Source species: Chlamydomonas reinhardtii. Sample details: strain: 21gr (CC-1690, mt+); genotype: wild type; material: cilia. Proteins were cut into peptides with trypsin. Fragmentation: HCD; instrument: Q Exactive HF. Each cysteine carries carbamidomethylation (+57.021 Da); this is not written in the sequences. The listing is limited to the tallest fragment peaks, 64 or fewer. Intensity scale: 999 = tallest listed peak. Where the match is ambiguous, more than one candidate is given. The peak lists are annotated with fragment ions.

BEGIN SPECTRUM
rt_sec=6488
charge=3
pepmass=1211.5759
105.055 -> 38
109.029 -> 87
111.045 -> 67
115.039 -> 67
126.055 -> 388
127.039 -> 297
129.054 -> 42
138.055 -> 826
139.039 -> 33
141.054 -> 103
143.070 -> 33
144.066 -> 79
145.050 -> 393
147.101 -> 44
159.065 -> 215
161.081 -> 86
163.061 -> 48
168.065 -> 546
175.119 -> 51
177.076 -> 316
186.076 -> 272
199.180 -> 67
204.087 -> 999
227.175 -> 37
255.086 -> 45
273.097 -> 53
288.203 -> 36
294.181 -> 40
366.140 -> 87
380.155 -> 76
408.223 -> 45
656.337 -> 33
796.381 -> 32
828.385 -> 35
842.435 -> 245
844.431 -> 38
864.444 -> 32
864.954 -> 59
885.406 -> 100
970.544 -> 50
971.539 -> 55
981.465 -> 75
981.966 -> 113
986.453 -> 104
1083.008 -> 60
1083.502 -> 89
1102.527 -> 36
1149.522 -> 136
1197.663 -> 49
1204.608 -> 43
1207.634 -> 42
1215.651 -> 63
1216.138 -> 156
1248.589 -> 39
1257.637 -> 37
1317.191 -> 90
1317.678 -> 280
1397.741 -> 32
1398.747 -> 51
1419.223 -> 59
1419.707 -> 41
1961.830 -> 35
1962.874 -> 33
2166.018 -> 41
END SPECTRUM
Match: unknown
Observed mass: 3631.706 Da